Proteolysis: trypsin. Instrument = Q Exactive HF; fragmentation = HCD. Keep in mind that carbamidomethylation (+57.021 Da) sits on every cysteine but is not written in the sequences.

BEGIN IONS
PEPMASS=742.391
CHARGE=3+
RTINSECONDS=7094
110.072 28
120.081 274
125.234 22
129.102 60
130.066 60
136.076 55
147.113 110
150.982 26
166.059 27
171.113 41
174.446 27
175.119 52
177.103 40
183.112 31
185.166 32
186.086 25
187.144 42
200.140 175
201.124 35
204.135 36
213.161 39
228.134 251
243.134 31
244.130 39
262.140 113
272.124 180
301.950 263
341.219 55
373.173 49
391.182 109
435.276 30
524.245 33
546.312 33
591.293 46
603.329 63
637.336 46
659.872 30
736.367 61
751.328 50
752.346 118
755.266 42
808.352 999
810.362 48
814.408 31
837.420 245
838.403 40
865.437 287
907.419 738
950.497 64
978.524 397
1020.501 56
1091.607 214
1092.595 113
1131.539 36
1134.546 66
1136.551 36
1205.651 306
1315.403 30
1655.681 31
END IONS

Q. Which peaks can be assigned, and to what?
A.
y_1: 147.113
y_2: 262.140
y_3: 391.182
y_5: 591.293
y_6: 751.328
y_7: 808.352
y_8: 907.419
y_9: 1020.501
y_10: 1134.546
b_5: 524.245
b_6: 637.336
b_8: 865.437
b_9: 978.524
b_10: 1091.607
b_10++: 546.312
b_11: 1205.651
b_11++: 603.329
b_12++: 659.872
y_1-H2O: 129.102
y_2-H2O: 244.130
y_3-H2O: 373.173
a_2: 201.124
int. IV-CO: 185.166
int. LN-CO: 200.140
int. IV: 213.161
int. LN: 228.134
int. IE: 243.134
int. LLN: 341.219
H immonium: 110.072

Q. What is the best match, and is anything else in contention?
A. LDTGHIDILLNIVGCSIEDK, 99%

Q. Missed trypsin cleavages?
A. Count: 0.

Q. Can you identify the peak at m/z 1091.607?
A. m/z 1091.607 is identified as b_10, representing the first 10 residues (LDTGHIDILL), charge 1+.

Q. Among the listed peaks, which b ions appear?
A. b5, b6, b8, b9, b10, b11 and b12.